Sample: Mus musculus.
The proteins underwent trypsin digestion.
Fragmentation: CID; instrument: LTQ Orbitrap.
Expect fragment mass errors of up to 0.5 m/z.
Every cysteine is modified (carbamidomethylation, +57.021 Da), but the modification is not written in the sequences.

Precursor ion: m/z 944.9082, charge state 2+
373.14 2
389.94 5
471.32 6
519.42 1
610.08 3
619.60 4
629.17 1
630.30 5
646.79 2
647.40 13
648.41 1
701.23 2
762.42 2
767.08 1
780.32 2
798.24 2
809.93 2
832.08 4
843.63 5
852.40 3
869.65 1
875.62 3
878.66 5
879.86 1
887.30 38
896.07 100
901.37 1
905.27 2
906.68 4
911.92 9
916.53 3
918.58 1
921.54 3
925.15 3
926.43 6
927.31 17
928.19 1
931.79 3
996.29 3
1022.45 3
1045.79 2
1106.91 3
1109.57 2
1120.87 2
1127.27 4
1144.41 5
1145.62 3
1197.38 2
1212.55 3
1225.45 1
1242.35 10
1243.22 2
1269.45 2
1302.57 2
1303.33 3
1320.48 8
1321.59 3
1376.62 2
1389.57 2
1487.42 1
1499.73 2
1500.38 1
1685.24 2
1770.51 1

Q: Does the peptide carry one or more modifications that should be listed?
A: Yes, this peptide carries phosphorylation on S5.

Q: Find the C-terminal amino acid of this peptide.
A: R (arginine).

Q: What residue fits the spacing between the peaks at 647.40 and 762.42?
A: The residue mass of aspartate (D) is 115.03, which matches the gap of 115.02.

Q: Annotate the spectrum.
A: 389.94 = y3 +SQR, 647.40 = y5 +QE, 762.42 = y6 +D, 1022.45 = y8 +FL, 1320.48 = y11 +PNS, 852.40 = y14++ +SES[Phospho], 1127.27 = b10, 1242.35 = b11 +D, 630.30 = y5-NH3, 1303.33 = y11-NH3, 1389.57 = y12-H3PO4, 471.32 = b5-H3PO4, 916.53 = b9-H3PO4, 996.29 = b9-H2O, 1144.41 = b11-H3PO4, 896.07 = precursor-H3PO4++, 648.41 = y5 isotope, 1243.22 = b11 isotope, 1321.59 = y11 isotope

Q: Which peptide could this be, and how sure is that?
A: KGSES[Phospho]PNSFLDQESQR 0.90 / KGS[Phospho]ESPNSFLDQESQR 0.05
The peaks do not settle the modification site.

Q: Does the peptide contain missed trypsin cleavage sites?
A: 1, namely after K1.

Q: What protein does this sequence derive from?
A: Connector enhancer of kinase suppressor of ras 3 (Cnksr3, Q8BMA3), residues 379 to 394.

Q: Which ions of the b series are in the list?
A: b10 and b11.